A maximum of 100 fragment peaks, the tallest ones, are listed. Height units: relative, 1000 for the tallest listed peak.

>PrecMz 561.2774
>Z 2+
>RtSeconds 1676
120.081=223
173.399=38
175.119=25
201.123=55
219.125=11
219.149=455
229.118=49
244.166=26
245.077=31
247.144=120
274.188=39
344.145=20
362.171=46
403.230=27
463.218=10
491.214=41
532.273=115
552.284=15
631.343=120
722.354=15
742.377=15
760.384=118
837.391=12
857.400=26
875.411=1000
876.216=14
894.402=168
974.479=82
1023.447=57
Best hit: FVDEVEQ[Deamidated]VR (confidence 99%)
Modifications: deamidation on Q7
Molecular formula: C49H76N12O18
Precursor mass error: +0.2 ppm
Share of listed intensity explained: 88%
Backbone bonds with an ion: 8 of 8
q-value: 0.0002
Source protein: Proline iminopeptidase (fpaP, A0A0D8FUQ1)
Protein positions: 101-109
Organism: Ferrimicrobium acidiphilum
Peaks accounted for: 120.08 imm. F | 175.12 y1 | 201.12 internal EV-CO | 219.15 a2 | 229.12 internal EV | 245.08 internal DE | 247.14 b2 | 274.19 y2 | 344.15 internal VDE | 362.17 b3 | 403.23 y3 | 463.22 a4 | 491.21 b4 | 532.27 y4 | 631.34 y5 | 742.38 y6-H2O | 760.38 y6 | 857.40 y7-H2O | 875.41 y7 | 974.48 y8

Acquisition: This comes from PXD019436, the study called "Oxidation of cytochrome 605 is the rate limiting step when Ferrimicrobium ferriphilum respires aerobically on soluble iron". The sample under study is from Ferrimicrobium acidiphilum DSM 19497. enzyme=trypsin. Mass spectrometer Orbitrap Fusion, fragmentation HCD.